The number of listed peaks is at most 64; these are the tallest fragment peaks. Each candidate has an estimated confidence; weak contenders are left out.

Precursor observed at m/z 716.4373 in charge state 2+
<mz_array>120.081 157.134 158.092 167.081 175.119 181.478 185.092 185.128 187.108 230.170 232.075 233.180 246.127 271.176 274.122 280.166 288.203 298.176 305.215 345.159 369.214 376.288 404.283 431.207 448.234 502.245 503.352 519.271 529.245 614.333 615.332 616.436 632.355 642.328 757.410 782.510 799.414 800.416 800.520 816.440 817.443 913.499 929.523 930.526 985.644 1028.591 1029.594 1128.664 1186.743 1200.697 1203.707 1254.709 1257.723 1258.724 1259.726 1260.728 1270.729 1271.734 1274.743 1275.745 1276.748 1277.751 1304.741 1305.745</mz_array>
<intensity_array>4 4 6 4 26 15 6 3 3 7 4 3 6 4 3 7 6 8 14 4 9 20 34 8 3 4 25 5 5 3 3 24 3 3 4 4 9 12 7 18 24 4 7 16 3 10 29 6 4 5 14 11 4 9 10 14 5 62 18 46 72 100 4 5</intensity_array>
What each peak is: y1 (175.119), y2 (288.203), y3 (448.234), y4 (519.271), y5 (632.355), y7 (816.440), y8 (929.523), y9 (1028.591), b1 (404.283), b2 (503.352), b3 (616.436), b5 (800.520), y1-17 (158.092), y2-17 (271.176), y3-17 (431.207), y4-17 (502.245), y5-17 (615.332), y7-17 (799.414), b5-18 (782.510), a1 (376.288), int(LPS-18) (280.166), int(LPS) (298.176), int(LAC[+57.0215]) (345.159), int(PSLA) (369.214), int(PSLAC[+57.0215]) (529.245), int(PSLAC[+57.0215]L) (642.328), whole tag (305.215)
Match: [+304.2071]-VVLPSLAC[+57.0215]LR (0.99)
Bond coverage: 8 of 9; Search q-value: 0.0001

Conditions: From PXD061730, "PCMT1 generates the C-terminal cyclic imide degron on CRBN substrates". Species in the dataset: Homo sapiens and Mus musculus. Conditions of this sample: run type: fraction series; material: hippocampus; tmt channels: wild type and Crbn knockout mice (4 each); fraction: 14. The proteins had been digested by trypsin. The peptide ions were fragmented by HCD; the mass spectrometer was Orbitrap Eclipse.